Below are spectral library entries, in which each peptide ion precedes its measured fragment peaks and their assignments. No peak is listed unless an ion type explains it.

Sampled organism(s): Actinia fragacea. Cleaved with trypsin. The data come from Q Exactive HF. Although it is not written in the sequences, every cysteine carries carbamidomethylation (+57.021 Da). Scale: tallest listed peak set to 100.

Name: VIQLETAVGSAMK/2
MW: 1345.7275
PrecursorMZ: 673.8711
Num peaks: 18
101.071 55 Q immonium
129.102 52 y1-18
130.086 23 y1-17
147.112 53 y1
157.097 22 internal VG
185.164 100 a2
213.158 46 b2
242.149 42 internal IQ
341.216 51 b3
493.241 73 y5
558.786 69 y11-18^2+
592.312 52 y6
663.341 21 y7
764.388 45 y8
893.436 82 y9
1006.519 93 y10
1117.548 31 y11-17
1134.575 52 y11
Est. probability: 99%